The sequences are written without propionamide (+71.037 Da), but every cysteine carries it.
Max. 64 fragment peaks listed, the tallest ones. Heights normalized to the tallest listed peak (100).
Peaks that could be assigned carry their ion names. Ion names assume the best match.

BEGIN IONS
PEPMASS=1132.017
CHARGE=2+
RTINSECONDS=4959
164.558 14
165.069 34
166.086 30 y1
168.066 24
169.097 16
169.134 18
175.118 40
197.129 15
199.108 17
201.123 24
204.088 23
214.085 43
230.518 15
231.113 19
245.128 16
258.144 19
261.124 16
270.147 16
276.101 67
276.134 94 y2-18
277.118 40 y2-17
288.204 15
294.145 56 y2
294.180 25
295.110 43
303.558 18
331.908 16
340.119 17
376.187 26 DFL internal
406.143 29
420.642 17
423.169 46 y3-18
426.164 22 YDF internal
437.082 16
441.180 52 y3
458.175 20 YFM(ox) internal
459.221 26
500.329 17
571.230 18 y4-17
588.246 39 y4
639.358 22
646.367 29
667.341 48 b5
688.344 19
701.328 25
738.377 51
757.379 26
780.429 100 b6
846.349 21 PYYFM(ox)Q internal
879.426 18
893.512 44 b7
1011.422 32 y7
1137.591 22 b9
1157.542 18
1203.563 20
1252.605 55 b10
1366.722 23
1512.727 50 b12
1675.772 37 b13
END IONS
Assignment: KYDFLIIEDDPYYFM(ox)QF
Match probability: 0.99
Not ruled out: none in contention
PTMs: oxidation on M15; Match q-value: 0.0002; Neutral mass: 2262.019 Da; Order not shown by the fragments: K1-L5, E8-D9, P11-Y12

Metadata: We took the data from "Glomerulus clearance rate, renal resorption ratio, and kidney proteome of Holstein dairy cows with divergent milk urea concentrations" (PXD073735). The sample material stems from Bos taurus. Conditions of this sample: strain: German Holstein; material: kidney cortex and medulla; medium: total mixed ration, 15% crude protein. The protease here was trypsin. MS instrument: Q Exactive HF.